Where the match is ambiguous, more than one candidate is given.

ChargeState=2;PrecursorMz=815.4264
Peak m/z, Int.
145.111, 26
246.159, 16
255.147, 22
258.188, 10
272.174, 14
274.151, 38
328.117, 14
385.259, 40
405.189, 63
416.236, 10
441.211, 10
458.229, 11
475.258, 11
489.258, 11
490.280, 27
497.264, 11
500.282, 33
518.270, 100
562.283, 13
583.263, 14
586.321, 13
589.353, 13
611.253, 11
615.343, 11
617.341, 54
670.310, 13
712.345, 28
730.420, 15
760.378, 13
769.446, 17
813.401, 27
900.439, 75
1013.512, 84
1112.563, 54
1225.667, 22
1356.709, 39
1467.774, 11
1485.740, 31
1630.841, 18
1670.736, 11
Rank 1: (+144.10)-EMLVISTPDDLPR
Posterior probability: 99%
Alternatives: nothing close
Modifications: an iTRAQ 4-plex tag on the N-terminus; Formula: C68[13C]3H120N17[15N]O23S; Theoretical neutral mass: 1628.8565 Da; Share of listed intensity explained: 71%; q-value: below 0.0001
Peaks accounted for:
| m/z | ion |
|---|---|
| 246.16 | a1 |
| 255.15 | y2-NH3 |
| 272.17 | y2 |
| 274.15 | b1 |
| 385.26 | y3 |
| 405.19 | b2 |
| 490.28 | a3 |
| 500.28 | y4 |
| 518.27 | b3 |
| 617.34 | b4 |
| 712.35 | y6 |
| 730.42 | b5 |
| 813.40 | y7 |
| 900.44 | y8 |
| 1013.51 | y9 |
| 1112.56 | b9-H2O |
| 1225.67 | y11 |
| 1356.71 | y12 |

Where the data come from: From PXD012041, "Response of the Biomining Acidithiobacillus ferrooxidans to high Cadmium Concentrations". Sample: Acidithiobacillus ferrooxidans ATCC 53993. Recorded for this sample: strain: ATCC 53993; material: cells; itraq mix: control (114), adapted to 100 mM CdSO4 (115), 60 min shock in 75 mM CdSO4 (116). The proteins had been digested by trypsin. Instrument | TripleTOF 5600.